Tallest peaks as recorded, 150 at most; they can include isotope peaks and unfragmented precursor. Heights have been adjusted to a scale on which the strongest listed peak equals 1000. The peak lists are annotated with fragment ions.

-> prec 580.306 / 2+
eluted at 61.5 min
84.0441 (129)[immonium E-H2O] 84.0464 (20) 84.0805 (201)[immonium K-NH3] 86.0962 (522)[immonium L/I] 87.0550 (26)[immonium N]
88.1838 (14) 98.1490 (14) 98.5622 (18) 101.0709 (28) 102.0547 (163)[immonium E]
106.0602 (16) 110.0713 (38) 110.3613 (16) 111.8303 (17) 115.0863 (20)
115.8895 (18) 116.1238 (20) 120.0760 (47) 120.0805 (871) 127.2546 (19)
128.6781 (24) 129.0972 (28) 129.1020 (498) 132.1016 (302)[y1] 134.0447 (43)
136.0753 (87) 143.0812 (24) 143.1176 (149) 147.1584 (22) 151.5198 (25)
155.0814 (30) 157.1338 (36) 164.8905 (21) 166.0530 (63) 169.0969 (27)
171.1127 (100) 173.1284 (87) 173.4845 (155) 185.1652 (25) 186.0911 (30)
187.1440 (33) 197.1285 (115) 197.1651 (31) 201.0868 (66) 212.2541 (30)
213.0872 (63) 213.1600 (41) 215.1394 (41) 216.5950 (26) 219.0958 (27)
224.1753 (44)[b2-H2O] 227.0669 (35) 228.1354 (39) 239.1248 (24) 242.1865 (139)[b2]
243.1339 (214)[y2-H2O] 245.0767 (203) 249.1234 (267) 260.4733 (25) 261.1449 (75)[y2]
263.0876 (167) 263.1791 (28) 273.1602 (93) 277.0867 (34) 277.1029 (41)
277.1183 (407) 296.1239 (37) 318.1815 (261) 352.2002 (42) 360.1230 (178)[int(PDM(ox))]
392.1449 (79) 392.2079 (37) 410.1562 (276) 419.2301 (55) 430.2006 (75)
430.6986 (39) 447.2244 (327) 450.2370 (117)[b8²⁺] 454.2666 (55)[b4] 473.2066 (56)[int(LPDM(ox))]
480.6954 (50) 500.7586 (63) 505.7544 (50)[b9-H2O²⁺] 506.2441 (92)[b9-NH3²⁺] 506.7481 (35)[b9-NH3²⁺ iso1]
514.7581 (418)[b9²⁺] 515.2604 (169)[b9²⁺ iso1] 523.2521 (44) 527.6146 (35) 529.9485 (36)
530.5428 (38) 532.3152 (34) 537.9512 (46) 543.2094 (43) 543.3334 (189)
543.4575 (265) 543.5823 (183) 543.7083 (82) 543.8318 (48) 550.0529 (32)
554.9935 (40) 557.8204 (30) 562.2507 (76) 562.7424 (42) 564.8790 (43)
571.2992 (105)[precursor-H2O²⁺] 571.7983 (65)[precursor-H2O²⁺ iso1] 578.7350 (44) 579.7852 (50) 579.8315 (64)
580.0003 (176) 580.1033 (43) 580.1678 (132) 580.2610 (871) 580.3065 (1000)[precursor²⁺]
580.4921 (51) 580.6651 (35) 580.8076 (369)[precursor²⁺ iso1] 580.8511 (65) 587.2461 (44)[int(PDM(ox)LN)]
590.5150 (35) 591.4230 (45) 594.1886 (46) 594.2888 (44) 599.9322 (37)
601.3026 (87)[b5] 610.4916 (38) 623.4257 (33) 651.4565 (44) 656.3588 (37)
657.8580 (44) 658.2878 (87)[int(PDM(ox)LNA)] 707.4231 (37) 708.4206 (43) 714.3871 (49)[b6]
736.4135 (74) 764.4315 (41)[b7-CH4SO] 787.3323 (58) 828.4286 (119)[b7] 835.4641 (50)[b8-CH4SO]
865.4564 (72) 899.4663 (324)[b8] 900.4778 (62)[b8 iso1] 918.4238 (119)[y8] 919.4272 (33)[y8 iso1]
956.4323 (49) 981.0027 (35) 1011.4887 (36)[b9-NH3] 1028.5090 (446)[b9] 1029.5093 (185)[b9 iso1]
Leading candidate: KLPDM(ox)LNAEI - 99%
Modifications: oxidation on M5; Chemical formula: C50H86N12O17S; Matched intensity: 40%; Backbone bonds with an ion: 7 of 9; Stretches of unproven order: K1-L2, P3-D4

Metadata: Biological source: Homo sapiens. Sample conditions: run type: fraction series; strain: SK-N-MC expressing HLA-A*02:01; material: cells; health: Ewing sarcoma; treatment: interferon gamma; dose: 100 IU/mL; time: 24 h; extract: HLA class I peptides (bb7.2 immunoprecipitation); fraction: 5. No enzymatic digestion preceded the measurement of these peptides. The instrument in this experiment was Orbitrap Fusion; ions were fragmented by HCD.